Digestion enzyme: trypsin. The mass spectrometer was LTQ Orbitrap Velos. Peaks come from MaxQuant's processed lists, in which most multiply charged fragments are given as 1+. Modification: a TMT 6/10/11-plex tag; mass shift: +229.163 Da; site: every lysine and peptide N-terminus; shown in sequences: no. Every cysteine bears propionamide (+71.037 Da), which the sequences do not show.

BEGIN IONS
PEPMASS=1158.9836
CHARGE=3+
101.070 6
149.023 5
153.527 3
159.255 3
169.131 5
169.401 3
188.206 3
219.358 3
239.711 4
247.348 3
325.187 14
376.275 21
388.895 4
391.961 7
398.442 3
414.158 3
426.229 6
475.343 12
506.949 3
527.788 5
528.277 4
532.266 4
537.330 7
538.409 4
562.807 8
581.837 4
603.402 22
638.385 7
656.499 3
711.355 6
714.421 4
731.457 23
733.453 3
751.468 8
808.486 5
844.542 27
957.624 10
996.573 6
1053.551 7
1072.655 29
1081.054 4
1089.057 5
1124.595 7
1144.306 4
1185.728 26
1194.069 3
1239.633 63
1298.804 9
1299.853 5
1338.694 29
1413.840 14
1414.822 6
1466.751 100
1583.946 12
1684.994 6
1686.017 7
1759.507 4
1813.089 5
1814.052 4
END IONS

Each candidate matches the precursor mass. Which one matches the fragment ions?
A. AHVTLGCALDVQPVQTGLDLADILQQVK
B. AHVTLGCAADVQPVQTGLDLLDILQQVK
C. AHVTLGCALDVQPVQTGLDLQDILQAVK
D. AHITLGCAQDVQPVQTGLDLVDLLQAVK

Best fit: B
Ion matches (b and y): 12 for A, 24 for B, 7 for C and 3 for D.

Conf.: firm, 99%
Assignments: imm. Q (101.070) | VQP internal (325.187) | y1 (376.275) | PVQT internal (426.229) | y2 (475.343) | b3 (537.330) | b9(2+) (562.807) | y3 (603.402) | b4 (638.385) | y4-NH3 (714.421) | y4 (731.457) | b5-H2O (733.453) | b5 (751.468) | b6 (808.486) | y5 (844.542) | y6 (957.624) | y16-NH3(2+) (996.573) | b8 (1053.551) | y7 (1072.655) | b19(2+) (1089.057) | b9 (1124.595) | y8 (1185.728) | b10 (1239.633) | y9 (1298.804) | b11 (1338.694) | y10 (1413.840) | b12 (1466.751) | y12 (1583.946) | y13 (1684.994) | y14 (1813.089)